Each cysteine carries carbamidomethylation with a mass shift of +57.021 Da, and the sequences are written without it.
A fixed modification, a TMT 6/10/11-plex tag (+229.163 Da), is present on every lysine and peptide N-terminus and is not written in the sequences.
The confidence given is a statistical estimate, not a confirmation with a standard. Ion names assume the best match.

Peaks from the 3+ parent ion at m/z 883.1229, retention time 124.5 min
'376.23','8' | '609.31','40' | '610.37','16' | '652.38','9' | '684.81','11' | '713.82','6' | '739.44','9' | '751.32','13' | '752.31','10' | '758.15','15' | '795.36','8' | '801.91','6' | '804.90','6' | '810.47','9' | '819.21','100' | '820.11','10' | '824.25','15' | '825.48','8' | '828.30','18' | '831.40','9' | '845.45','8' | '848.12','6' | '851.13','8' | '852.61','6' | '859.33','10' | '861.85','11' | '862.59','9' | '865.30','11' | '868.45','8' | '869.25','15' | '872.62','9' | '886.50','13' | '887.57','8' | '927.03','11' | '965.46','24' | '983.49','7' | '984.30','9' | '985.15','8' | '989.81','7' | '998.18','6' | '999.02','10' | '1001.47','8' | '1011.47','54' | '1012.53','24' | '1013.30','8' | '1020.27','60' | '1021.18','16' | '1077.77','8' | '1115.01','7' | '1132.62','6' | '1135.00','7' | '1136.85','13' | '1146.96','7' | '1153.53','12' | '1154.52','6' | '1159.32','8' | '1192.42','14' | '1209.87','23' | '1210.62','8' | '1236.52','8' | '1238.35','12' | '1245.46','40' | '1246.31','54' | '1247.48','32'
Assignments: [(376.23, "y1"), (652.38, "y3"), (739.44, "y4"), (886.50, "y5"), (1001.47, "y6"), (1132.62, "y7"), (819.21, "y9 2+"), (927.03, "y11 2+"), (1020.27, "y13 2+"), (1077.77, "y14 2+"), (1159.32, "y15 2+"), (609.31, "b3"), (795.36, "b5"), (1011.47, "b7"), (684.81, "b8 2+"), (824.25, "b10 2+"), (1136.85, "b15 2+"), (872.62, "b11-H2O 2+"), (868.45, "y5-H2O or a6"), (610.37, "b3 13C"), (887.57, "y5 13C"), (1012.53, "b7 13C")]
Assignment: TYDSVTDKFMDFSFEK
Certainty: high, 99%
PTMs: only the fixed ones
Chemical formula: C113[13C]12H186N21[15N]3O36S
Precursor error: -1.0 ppm
From protein: Ubiquitin carboxyl-terminal hydrolase 34 (USP34, Q70CQ2)
Position in protein: 2212-2227
Taxon: Homo sapiens
Measured neutral mass: 2646.347 Da

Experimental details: Material from Homo sapiens was analysed. Proteins were proteolysed with trypsin. Mass spectrometer Orbitrap Fusion Lumos, fragmentation CID. Low-resolution MS/MS; allow 0.5 m/z on fragment masses.